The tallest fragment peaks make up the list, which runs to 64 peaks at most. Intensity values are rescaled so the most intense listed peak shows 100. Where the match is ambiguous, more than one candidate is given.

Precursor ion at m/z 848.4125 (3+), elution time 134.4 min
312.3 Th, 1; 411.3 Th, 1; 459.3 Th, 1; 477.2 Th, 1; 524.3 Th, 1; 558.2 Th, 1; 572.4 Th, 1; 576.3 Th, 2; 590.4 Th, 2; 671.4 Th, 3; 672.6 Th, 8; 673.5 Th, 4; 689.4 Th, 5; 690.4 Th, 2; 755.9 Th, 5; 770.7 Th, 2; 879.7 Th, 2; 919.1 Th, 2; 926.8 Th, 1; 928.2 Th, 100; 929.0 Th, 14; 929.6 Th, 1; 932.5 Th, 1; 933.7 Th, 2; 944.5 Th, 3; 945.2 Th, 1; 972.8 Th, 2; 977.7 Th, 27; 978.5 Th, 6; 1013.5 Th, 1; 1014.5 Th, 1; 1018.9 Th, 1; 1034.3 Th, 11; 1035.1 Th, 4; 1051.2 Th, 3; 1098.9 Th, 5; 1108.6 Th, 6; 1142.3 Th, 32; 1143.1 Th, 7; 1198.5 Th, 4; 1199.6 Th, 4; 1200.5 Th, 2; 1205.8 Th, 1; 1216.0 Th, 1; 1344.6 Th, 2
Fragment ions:
ion	m/z
b6-H2O	671.4
b6	689.4
b6 isotope	690.4
y15++	879.7
y16++	928.2
y17++	977.7
y18++	1034.3
y19++	1098.9
y20++	1142.3
Likeliest peptide: IFSELVPSMSEYLDDSIFGTHR
Confidence: 0.99
Modified residues: none
Elemental formula: C114H171N27O37S
Theoretical neutral mass: 2542.2050 Da
Bond coverage: 6 of 21
Source protein: Uncharacterized protein (Bd2680, Q6MJT8)
Position in protein: 135-156
Species: Bdellovibrio bacteriovorus
Neutral mass: 2542.216 Da
Order not shown by the fragments: I1-F2, S8-R22

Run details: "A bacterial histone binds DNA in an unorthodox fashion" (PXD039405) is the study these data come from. Sample details: organism: Bdellovibrio bacteriovorus; material: cells; extract: sucrose gradient top fraction (soluble cytosolic proteins); method: LTQ Orbitrap Velos, CID, 120 min stepped gradient. The digesting enzyme was trypsin. Precursor fragmentation: CID. Fragments were measured at unit resolution, so match them within 0.5 m/z.